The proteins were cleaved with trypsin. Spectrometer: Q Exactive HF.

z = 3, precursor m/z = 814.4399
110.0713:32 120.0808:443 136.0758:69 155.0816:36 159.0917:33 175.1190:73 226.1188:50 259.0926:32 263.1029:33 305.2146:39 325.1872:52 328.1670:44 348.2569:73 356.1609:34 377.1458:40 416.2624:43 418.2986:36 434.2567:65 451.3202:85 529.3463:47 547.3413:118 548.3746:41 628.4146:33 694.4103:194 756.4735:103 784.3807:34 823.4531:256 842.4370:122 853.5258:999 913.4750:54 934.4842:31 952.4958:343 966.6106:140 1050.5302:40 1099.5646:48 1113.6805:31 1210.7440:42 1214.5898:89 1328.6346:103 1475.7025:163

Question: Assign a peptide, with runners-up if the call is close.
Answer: [TMTpro]-ELFEEFDNFLPGAVIGIAR (99%)

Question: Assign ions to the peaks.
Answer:
- y1, 175.12
- y4, 416.26
- y5, 529.35
- y6, 628.41
- y8, 756.47
- y9, 853.53
- y10, 966.61
- y11, 1113.68
- b1, 434.26
- b2, 547.34
- b3, 694.41
- b4, 823.45
- b5, 952.50
- b6, 1099.56
- b7, 1214.59
- b8, 1328.63
- b9, 1475.70
- b5-H2O, 934.48
- internal PG, 155.08
- internal PGA, 226.12
- internal EE, 259.09
- internal FD, 263.10
- internal PGAV, 325.19
- internal FDN, 377.15
- immonium F, 120.08
- tag ion, 305.21